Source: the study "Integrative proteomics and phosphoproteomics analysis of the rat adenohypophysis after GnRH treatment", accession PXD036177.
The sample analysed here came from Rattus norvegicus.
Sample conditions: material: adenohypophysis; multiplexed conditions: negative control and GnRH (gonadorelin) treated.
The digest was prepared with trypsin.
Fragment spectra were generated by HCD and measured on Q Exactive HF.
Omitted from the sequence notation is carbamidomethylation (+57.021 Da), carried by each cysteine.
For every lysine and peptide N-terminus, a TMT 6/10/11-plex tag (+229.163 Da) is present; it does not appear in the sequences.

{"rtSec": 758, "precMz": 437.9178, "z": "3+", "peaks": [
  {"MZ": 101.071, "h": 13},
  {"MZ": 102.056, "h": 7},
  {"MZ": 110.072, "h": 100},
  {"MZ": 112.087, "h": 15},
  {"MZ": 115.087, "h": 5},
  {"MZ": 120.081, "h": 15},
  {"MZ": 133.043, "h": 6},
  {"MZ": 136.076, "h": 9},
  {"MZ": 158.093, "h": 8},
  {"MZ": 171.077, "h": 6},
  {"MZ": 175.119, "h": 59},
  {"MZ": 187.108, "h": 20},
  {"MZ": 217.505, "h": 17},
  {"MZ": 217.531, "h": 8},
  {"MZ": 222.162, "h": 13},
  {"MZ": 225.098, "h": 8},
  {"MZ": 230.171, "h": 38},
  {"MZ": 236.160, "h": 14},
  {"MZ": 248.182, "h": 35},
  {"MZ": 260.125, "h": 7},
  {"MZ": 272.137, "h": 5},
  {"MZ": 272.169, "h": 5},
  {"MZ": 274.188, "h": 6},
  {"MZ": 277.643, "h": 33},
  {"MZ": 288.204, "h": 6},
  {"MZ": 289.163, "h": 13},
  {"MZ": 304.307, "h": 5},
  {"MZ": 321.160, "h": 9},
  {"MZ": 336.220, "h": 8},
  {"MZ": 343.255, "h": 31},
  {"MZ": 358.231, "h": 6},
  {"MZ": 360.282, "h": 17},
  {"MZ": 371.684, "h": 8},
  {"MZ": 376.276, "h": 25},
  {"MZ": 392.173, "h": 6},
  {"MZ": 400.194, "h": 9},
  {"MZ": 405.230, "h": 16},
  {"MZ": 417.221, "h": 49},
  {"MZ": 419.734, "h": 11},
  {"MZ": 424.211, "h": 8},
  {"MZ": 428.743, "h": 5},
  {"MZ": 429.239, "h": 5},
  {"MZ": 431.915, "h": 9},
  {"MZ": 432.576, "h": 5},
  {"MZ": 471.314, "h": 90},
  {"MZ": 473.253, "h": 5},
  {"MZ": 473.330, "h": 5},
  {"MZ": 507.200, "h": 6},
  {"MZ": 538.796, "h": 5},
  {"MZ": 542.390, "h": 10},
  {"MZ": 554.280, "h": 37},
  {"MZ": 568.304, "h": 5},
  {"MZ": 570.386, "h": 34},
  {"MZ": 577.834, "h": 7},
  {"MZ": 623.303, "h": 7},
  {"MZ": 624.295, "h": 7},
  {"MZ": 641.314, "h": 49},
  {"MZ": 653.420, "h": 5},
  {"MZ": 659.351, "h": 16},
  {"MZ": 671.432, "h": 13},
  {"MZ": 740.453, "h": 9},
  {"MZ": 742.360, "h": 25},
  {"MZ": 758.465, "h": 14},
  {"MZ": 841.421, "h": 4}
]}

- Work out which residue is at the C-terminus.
  R = arginine.

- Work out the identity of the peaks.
  H immonium 110.07, b(2) 471.31, y(1) 175.12, y(5) 641.31, y(3) 417.22, tag ion 230.17, y(4) 554.28, b(3) 570.39, y(4)(2+) 277.64, b(1) 343.26, y(6) 742.36, R-NH3 immonium 112.09, b(5) 758.47, b(4) 671.43, y(2) 289.16, Q immonium 101.07, a(3) 542.39, precursor-H2O(3+) 431.92, y(5)(2+) 321.16, y(3)-NH3 400.19, b(5)-H2O 740.45, y(1)-NH3 158.09, y(6)(2+) 371.68, internal-SH 225.10, y(5)-H2O 623.30, b(4)-H2O 653.42, y(2)-NH3 272.14, y(7) 841.42

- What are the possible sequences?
  1. IQVTSHQNR: 0.99